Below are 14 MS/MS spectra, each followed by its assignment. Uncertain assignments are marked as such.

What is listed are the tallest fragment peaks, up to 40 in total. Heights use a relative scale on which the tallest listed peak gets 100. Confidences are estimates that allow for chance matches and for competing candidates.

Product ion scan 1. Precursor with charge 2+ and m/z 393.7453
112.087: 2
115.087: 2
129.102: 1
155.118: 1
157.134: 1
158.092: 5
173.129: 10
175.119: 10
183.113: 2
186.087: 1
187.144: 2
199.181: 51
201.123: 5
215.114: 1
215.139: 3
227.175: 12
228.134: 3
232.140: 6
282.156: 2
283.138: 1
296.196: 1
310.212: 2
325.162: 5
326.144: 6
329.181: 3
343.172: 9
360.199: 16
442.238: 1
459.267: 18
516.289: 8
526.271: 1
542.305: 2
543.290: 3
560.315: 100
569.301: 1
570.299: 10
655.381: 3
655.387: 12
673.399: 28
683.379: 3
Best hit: ILTVQGR
ID confidence: 0.98
Alternative assignments: none
PTMs: none
Elemental formula: C34H63N11O10
Matched intensity: 87%
Bond coverage: 6 of 6
Order taken from the database: none
Ions assigned:
112.087: 2 imm R-NH3
115.087: 2 ?
129.102: 1 ?
155.118: 1 ?
157.134: 1 ?
158.092: 5 y(1)-NH3
173.129: 10 int(TV-CO)
175.119: 10 y(1)
183.113: 2 int(TV-H2O)
186.087: 1 int(QG)
187.144: 2 int(LT-CO)
199.181: 51 a(2)
201.123: 5 int(TV)
215.114: 1 y(2)-NH3
215.139: 3 int(LT)
227.175: 12 b(2)
228.134: 3 int(VQ)
232.140: 6 y(2)
282.156: 2 ?
283.138: 1 ?
296.196: 1 ?
310.212: 2 b(3)-H2O
325.162: 5 ?
326.144: 6 ?
329.181: 3 int(TVQ)
343.172: 9 y(3)-NH3
360.199: 16 y(3)
442.238: 1 y(4)-NH3
459.267: 18 y(4)
516.289: 8 ?
526.271: 1 ?
542.305: 2 y(5)-H2O
543.290: 3 y(5)-NH3
560.315: 100 y(5)
569.301: 1 ?
570.299: 10 ?
655.381: 3 ?
655.387: 12 y(6)-H2O
673.399: 28 y(6)
683.379: 3 ?

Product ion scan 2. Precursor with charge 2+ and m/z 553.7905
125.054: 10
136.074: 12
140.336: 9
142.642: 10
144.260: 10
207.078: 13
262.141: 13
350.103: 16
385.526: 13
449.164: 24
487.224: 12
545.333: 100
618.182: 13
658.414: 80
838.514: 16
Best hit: FDDALVDALK
ID confidence: 0.30
Alternative assignments: none
Ions assigned:
125.054: 10 ?
136.074: 12 ?
140.336: 9 ?
142.642: 10 ?
144.260: 10 ?
207.078: 13 ?
262.141: 13 ?
350.103: 16 ?
385.526: 13 ?
449.164: 24 b(4)
487.224: 12 ?
545.333: 100 y(5)
618.182: 13 ?
658.414: 80 y(6)
838.514: 16 ?

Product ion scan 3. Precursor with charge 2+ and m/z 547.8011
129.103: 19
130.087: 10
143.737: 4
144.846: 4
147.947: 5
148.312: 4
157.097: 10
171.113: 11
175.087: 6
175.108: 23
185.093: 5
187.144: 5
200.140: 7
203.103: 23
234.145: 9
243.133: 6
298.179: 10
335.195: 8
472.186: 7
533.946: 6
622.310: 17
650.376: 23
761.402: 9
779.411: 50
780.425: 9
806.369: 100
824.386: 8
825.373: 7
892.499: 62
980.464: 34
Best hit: TTIETTTLSK
ID confidence: 0.90
Alternative assignments: none
PTMs: none
Elemental formula: C46H83N11O19
Matched intensity: 50%
Bond coverage: 4 of 9
Order taken from the database: T5-L8, S9-K10
Ions assigned:
129.103: 19 y(1)-H2O
130.087: 10 y(1)-NH3
143.737: 4 ?
144.846: 4 ?
147.947: 5 ?
148.312: 4 ?
157.097: 10 ?
171.113: 11 ?
175.087: 6 ?
175.108: 23 a(2)
185.093: 5 b(2)-H2O
187.144: 5 ?
200.140: 7 ?
203.103: 23 b(2)
234.145: 9 y(2)
243.133: 6 int(IE)
298.179: 10 b(3)-H2O
335.195: 8 ?
472.186: 7 ?
533.946: 6 ?
622.310: 17 ?
650.376: 23 y(6)
761.402: 9 y(7)-H2O
779.411: 50 y(7)
780.425: 9 ?
806.369: 100 ?
824.386: 8 ?
825.373: 7 ?
892.499: 62 y(8)
980.464: 34 ?

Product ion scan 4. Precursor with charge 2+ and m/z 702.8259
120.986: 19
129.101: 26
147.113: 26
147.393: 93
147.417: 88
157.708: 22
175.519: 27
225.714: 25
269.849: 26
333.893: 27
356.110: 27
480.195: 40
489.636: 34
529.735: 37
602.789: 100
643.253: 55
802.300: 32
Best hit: none found

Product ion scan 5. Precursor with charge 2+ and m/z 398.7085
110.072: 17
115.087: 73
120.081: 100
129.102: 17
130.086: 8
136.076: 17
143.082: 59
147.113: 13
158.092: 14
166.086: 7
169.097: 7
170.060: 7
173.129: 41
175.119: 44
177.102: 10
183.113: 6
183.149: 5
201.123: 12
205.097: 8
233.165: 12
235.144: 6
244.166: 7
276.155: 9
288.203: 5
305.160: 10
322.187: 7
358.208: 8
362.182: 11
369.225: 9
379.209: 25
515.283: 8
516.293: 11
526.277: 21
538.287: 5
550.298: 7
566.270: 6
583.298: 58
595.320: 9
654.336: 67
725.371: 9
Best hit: AAAGFGFR
ID confidence: 0.99
Alternative assignments: none
PTMs: none
Elemental formula: C37H53N11O9
Matched intensity: 67%
Bond coverage: 7 of 7
Order taken from the database: none
Ions assigned:
110.072: 17 ?
115.087: 73 a(2)
120.081: 100 imm F
129.102: 17 ?
130.086: 8 ?
136.076: 17 ?
143.082: 59 b(2)
147.113: 13 ?
158.092: 14 y(1)-NH3
166.086: 7 ?
169.097: 7 ?
170.060: 7 ?
173.129: 41 ?
175.119: 44 y(1)
177.102: 10 int(GF-CO)
183.113: 6 ?
183.149: 5 ?
201.123: 12 ?
205.097: 8 int(GF)
233.165: 12 ?
235.144: 6 ?
244.166: 7 ?
276.155: 9 ?
288.203: 5 ?
305.160: 10 y(2)-NH3
322.187: 7 y(2)
358.208: 8 ?
362.182: 11 y(3)-NH3
369.225: 9 ?
379.209: 25 y(3)
515.283: 8 ?
516.293: 11 ?
526.277: 21 y(4)
538.287: 5 ?
550.298: 7 ?
566.270: 6 y(5)-NH3
583.298: 58 y(5)
595.320: 9 ?
654.336: 67 y(6)
725.371: 9 y(7)

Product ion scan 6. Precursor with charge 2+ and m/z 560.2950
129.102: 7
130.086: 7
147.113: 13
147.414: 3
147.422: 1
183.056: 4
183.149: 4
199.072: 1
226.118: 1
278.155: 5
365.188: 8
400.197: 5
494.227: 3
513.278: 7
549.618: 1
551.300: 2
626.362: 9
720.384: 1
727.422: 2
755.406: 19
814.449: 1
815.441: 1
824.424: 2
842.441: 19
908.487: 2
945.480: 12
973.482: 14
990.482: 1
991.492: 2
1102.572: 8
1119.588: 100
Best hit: RQDIIESMK
ID confidence: 0.95
Alternative assignments: none
PTMs: none
Elemental formula: C46H82N14O16S
Matched intensity: 88%
Bond coverage: 6 of 8
Protein: Uncharacterized protein LOC113493035 (LOC113493035, A0A7E5VE98)
Order taken from the database: R1-D3
Ions assigned:
129.102: 7 y(1)-H2O
130.086: 7 y(1)-NH3
147.113: 13 y(1)
147.414: 3 ?
147.422: 1 ?
183.056: 4 ?
183.149: 4 ?
199.072: 1 ?
226.118: 1 ?
278.155: 5 y(2)
365.188: 8 y(3)
400.197: 5 b(3)
494.227: 3 y(4)
513.278: 7 b(4)
549.618: 1 ?
551.300: 2 precursor-H2O²⁺
626.362: 9 b(5)
720.384: 1 y(6)
727.422: 2 ?
755.406: 19 b(6)
814.449: 1 a(7)
815.441: 1 ?
824.424: 2 b(7)-H2O
842.441: 19 b(7)
908.487: 2 ?
945.480: 12 y(8)-H2O
973.482: 14 b(8)
990.482: 1 ?
991.492: 2 ?
1102.572: 8 ?
1119.588: 100 precursor

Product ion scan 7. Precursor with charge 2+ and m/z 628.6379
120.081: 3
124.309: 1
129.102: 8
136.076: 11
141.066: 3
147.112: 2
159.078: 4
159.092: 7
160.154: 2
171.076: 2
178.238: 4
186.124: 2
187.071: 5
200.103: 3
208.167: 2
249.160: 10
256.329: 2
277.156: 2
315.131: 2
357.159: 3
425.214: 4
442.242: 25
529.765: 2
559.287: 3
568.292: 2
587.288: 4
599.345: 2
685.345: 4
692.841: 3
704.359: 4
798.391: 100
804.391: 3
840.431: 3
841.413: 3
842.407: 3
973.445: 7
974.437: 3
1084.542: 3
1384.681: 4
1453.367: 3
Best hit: unassigned

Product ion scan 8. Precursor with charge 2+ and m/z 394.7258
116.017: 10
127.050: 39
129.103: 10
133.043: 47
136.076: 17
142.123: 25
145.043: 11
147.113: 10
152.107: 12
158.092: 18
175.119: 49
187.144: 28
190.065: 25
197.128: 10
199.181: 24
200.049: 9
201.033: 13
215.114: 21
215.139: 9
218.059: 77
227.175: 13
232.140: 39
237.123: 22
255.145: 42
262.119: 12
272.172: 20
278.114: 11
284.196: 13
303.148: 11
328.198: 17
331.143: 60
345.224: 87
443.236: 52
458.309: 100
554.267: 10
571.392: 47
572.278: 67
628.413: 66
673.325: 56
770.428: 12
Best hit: C[+57.0215]GLIIGR
ID confidence: 0.95
Alternative assignments: none
PTMs: carbamidomethylation on C1
Elemental formula: C33H61N11O9S
Matched intensity: 59%
Bond coverage: 6 of 6
Order taken from the database: none
Ions assigned:
116.017: 10 ?
127.050: 39 ?
129.103: 10 ?
133.043: 47 a(1)
136.076: 17 ?
142.123: 25 ?
145.043: 11 ?
147.113: 10 ?
152.107: 12 ?
158.092: 18 y(1)-NH3
175.119: 49 y(1)
187.144: 28 ?
190.065: 25 a(2)
197.128: 10 ?
199.181: 24 int(LI-CO)
200.049: 9 b(2)-H2O
201.033: 13 ?
215.114: 21 y(2)-NH3
215.139: 9 ?
218.059: 77 b(2)
227.175: 13 int(LI)
232.140: 39 y(2)
237.123: 22 ?
255.145: 42 ?
262.119: 12 ?
272.172: 20 ?
278.114: 11 ?
284.196: 13 int(GLI)
303.148: 11 a(3)
328.198: 17 y(3)-NH3
331.143: 60 b(3)
345.224: 87 y(3)
443.236: 52 ?
458.309: 100 y(4)
554.267: 10 ?
571.392: 47 y(5)
572.278: 67 ?
628.413: 66 y(6)
673.325: 56 ?
770.428: 12 ?

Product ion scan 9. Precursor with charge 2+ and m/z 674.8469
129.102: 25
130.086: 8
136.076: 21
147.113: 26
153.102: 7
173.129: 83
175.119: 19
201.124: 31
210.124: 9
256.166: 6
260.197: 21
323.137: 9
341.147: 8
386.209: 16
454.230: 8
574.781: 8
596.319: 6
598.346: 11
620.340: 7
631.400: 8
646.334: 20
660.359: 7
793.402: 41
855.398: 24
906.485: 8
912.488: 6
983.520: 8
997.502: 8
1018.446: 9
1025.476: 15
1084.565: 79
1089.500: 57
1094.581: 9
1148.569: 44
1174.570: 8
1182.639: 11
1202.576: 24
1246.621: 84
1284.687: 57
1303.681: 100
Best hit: no reliable match

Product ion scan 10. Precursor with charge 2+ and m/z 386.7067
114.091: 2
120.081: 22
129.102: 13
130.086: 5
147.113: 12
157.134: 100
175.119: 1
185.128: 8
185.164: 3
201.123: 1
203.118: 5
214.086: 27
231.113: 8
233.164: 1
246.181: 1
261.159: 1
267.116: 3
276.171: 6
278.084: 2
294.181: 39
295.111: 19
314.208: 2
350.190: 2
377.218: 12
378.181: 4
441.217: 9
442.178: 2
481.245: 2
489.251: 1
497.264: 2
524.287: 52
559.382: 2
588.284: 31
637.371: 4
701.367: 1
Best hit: none found

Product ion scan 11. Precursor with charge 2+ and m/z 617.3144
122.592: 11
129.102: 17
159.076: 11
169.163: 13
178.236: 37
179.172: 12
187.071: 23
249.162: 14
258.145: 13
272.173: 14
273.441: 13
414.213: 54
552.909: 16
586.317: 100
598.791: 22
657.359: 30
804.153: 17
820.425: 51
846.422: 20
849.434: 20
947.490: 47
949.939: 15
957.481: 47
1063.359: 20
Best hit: YLHYAPPASSK
ID confidence: 0.80
Alternative assignments: none
Ions assigned:
122.592: 11 ?
129.102: 17 y(1)-H2O
159.076: 11 int(AS)
169.163: 13 ?
178.236: 37 ?
179.172: 12 ?
187.071: 23 ?
249.162: 14 a(2)
258.145: 13 ?
272.173: 14 ?
273.441: 13 ?
414.213: 54 b(3)
552.909: 16 ?
586.317: 100 y(6)
598.791: 22 ?
657.359: 30 y(7)
804.153: 17 ?
820.425: 51 y(8)
846.422: 20 ?
849.434: 20 ?
947.490: 47 ?
949.939: 15 ?
957.481: 47 y(9)
1063.359: 20 ?

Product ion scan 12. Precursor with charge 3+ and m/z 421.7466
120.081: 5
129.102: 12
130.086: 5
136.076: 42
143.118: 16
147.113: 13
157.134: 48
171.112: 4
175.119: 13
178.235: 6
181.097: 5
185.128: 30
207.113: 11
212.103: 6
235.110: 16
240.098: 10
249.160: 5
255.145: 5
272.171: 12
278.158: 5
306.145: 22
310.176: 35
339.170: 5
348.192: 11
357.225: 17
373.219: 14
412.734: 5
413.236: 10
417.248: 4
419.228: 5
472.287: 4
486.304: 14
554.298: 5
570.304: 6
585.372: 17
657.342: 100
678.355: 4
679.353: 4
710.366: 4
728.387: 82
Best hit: not identified

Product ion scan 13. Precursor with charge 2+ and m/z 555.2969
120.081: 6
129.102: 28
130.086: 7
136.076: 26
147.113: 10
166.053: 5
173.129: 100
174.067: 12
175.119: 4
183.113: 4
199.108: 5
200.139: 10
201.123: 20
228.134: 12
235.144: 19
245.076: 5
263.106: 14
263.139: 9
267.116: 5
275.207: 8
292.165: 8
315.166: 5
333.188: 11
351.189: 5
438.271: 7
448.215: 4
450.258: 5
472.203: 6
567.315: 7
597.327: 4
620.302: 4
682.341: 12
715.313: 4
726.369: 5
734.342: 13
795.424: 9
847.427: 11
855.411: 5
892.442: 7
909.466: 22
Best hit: SLNLDEYKK
ID confidence: 0.99
Alternative assignments: none
PTMs: none
Elemental formula: C49H80N12O17
Matched intensity: 68%
Bond coverage: 7 of 8
Order taken from the database: S1-L2
Ions assigned:
120.081: 6 ?
129.102: 28 y(1)-H2O
130.086: 7 y(1)-NH3
136.076: 26 imm Y
147.113: 10 y(1)
166.053: 5 ?
173.129: 100 a(2)
174.067: 12 ?
175.119: 4 ?
183.113: 4 b(2)-H2O
199.108: 5 ?
200.139: 10 int(LN-CO)
201.123: 20 b(2)
228.134: 12 int(LN)
235.144: 19 ?
245.076: 5 int(DE)
263.106: 14 ?
263.139: 9 ?
267.116: 5 ?
275.207: 8 y(2)
292.165: 8 int(YK)
315.166: 5 b(3)
333.188: 11 ?
351.189: 5 ?
438.271: 7 y(3)
448.215: 4 ?
450.258: 5 ?
472.203: 6 int(NLDE)
567.315: 7 y(4)
597.327: 4 ?
620.302: 4 ?
682.341: 12 y(5)
715.313: 4 ?
726.369: 5 ?
734.342: 13 ?
795.424: 9 y(6)
847.427: 11 ?
855.411: 5 ?
892.442: 7 y(7)-NH3
909.466: 22 y(7)

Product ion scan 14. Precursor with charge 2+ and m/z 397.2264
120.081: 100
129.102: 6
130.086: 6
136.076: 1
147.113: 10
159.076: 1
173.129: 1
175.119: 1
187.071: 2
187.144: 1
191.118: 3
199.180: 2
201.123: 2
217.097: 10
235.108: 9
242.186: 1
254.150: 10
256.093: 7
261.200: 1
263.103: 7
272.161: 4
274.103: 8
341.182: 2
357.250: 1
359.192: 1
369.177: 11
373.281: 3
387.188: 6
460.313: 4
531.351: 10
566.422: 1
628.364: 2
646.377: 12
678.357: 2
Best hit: FDASLIK
ID confidence: 0.90
Alternative assignments: none
PTMs: none
Elemental formula: C37H60N8O11
Matched intensity: 85%
Bond coverage: 5 of 6
Protein: Endoplasmic reticulum resident protein 29 (LOC118275131, A0A2H1WVK2)
Order taken from the database: none
Ions assigned:
120.081: 100 imm F
129.102: 6 y(1)-H2O
130.086: 6 y(1)-NH3
136.076: 1 ?
147.113: 10 y(1)
159.076: 1 int(AS)
173.129: 1 int(SL-CO)
175.119: 1 ?
187.071: 2 int(DA)
187.144: 1 ?
191.118: 3 ?
199.180: 2 ?
201.123: 2 int(SL)
217.097: 10 ?
235.108: 9 a(2)
242.186: 1 y(2)-H2O
254.150: 10 int(ASL-H2O)
256.093: 7 int(DAS-H2O)
261.200: 1 ?
263.103: 7 b(2)
272.161: 4 int(ASL)
274.103: 8 int(DAS)
341.182: 2 ?
357.250: 1 ?
359.192: 1 ?
369.177: 11 ?
373.281: 3 y(3)
387.188: 6 int(DASL)
460.313: 4 y(4)
531.351: 10 y(5)
566.422: 1 ?
628.364: 2 y(6)-H2O
646.377: 12 y(6)
678.357: 2 ?

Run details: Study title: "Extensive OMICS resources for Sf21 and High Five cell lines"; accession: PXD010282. The study's record names Spodoptera frugiperda and Trichoplusia ni. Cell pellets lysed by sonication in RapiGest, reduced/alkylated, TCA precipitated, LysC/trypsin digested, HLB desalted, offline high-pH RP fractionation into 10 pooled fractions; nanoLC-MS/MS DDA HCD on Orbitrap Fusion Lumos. Digested with trypsin. Fragment m/z values are singly charged equivalents where a charge could be assigned, and as recorded otherwise.